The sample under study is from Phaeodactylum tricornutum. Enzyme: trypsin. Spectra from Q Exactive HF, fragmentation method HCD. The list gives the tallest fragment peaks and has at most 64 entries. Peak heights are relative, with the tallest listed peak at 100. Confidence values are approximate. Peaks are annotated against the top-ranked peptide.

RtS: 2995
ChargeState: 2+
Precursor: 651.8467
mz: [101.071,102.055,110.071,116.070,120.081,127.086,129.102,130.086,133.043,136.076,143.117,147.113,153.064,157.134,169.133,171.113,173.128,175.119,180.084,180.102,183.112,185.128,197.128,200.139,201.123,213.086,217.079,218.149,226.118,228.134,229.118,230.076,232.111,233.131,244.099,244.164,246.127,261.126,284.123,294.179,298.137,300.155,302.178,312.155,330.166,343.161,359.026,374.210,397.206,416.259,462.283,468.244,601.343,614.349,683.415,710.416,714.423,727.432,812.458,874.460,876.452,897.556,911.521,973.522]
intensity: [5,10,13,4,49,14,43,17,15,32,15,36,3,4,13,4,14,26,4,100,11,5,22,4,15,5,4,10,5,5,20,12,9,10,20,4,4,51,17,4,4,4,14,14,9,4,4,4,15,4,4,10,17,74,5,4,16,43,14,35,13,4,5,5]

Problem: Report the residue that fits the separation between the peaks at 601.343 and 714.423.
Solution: A residue mass of 113.084, that of leucine or isoleucine (L/I), matches the observed gap of 113.080.

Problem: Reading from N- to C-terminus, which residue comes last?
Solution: Arginine [R].

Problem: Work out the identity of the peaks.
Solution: 175.119 [y1], 416.259 [y4], 601.343 [y6], 714.423 [y7], 874.460 [y8], 973.522 [y9], 229.118 [b2], 330.166 [b3], 312.155 [b3-H2O], 201.123 [a2], 133.043 [immonium C(cam)]

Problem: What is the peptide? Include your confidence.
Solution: LDTVC[+57.0215]LNAGLAR - 99%

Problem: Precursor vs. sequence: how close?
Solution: We calculate m/z 651.8454, so the error is +2.1 ppm.